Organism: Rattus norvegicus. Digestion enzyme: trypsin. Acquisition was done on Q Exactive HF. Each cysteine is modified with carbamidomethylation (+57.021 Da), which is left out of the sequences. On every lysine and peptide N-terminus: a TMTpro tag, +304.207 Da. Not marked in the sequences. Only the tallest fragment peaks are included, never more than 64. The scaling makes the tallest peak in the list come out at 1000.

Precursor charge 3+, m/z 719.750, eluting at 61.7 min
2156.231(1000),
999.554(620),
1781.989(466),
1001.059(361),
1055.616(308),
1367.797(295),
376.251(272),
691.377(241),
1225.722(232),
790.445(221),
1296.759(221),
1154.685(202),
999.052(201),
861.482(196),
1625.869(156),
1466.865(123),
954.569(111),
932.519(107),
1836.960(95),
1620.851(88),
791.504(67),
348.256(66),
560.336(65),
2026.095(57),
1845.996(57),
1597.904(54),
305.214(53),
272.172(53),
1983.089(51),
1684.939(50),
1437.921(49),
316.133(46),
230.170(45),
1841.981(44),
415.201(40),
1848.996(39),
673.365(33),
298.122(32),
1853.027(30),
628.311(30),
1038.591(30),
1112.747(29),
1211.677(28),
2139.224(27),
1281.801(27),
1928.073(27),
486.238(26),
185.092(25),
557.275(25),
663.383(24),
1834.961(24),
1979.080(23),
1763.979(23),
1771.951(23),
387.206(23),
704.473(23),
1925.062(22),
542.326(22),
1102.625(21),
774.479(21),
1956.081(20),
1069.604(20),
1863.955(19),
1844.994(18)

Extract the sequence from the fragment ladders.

Precursor m/z 719.750, charge 3+, neutral mass 2156.228 Da.

y ladder (C-terminus first), start = water + proton (19.018):
y2 272.172: +253.154 = maybe P + R; order not shown
y3 704.473: +432.301 = K(+304.21)
y4 791.504: +87.031 = S
y5 954.569: +163.065 = Y
y6 1055.616: +101.047 = T
y7 1154.685: +99.069 = V
y8 1225.722: +71.037 = A
y9 1296.759: +71.037 = A
y10 1367.797: +71.038 = A
y11 1466.865: +99.068 = V
y12 1597.904: +131.039 = M
y13 1684.939: +87.035 = S
y14 1781.989: +97.050 = P
Final y -> MH+: 375.25 = A with the terminal +304.21

b series | from N-terminus | start H+ (1.007):
b1 376.251: +375.244 = A with the terminal +304.21
b3 560.336: +184.085 = maybe P + S; order not shown
b4 691.377: +131.041 = M
b5 790.445: +99.068 = V
b6 861.482: +71.037 = A
b7 932.519: +71.037 = A
b9 1102.625: +170.106 = maybe A + V, or G + L/I; order not shown

What the steps support is APSMVAAAVTYSK[253.154]; they leave the rest open.

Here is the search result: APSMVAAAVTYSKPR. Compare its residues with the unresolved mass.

The gap of 253.154 is PR, calculated 253.154.
Calculated mass 2156.227 Da; observed 2156.228 Da.

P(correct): 99%
Identified fragments:
* 1781.989 = y14
* 1055.616 = y6
* 1367.797 = y10
* 376.251 = b1
* 691.377 = b4
* 1225.722 = y8
* 790.445 = b5
* 1296.759 = y9
* 1154.685 = y7
* 861.482 = b6
* 1466.865 = y11
* 954.569 = y5
* 932.519 = b7
* 791.504 = y4
* 348.256 = a1
* 560.336 = b3
* 1597.904 = y12
* 305.214 = cleaved tag
* 272.172 = y2
* 1684.939 = y13
* 316.133 = internal-PSM
* 415.201 = internal-PSMV
* 673.365 = b4-18
* 298.122 = internal-PSM-18
* 1038.591 = y6-17
* 486.238 = internal-PSMVA
* 185.092 = internal-PS
* 557.275 = internal-PSMVAA
* 663.383 = a4
* 1763.979 = y14-18
* 704.473 = y3
* 542.326 = b3-18
* 1102.625 = b9
* 774.479 = y4-17